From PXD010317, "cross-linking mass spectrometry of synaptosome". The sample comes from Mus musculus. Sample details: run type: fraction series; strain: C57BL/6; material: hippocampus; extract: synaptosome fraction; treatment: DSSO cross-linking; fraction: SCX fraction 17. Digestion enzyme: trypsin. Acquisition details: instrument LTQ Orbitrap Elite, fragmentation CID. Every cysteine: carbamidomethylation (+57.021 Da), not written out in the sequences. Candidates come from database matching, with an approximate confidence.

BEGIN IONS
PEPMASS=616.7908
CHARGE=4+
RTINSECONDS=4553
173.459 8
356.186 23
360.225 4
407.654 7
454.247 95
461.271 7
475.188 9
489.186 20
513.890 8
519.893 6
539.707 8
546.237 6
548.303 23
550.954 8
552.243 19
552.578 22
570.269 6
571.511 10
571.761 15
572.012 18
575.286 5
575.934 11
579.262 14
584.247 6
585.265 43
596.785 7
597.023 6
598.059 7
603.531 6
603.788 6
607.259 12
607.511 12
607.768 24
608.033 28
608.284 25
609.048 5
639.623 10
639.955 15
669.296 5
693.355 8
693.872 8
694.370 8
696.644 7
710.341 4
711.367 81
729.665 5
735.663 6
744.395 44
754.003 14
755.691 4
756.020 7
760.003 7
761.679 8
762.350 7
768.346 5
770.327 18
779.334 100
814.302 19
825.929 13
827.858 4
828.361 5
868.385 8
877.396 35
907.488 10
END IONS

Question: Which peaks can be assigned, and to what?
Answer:
  356.186 y6++
  360.225 y3+
  407.654 b7++
  454.247 y8++
  461.271 y4+
  489.186 b8++
  519.893 b13+++
  539.707 b9++
  548.303 y5+
  550.954 y14+++
  552.243 b14+++
  552.578 b14+++ M+1
  584.247 b5+
  585.265 b15+++
  639.623 b16+++
  639.955 b16+++ M+1
  693.355 y6-H2O+
  693.872 y12++
  694.370 y12++ M+1
  711.367 y6+
  744.395 y13++
  770.327 b13-H2O++
  779.334 b13++
  814.302 b7+
  825.929 y14++
  827.858 b14++
  828.361 b14++ M+1
  868.385 b15-H2O++
  877.396 b15++
  907.488 y8+

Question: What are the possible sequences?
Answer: HM[+15.9949]LGEDDYTRPPEPVYSTVNK
P(correct): 99%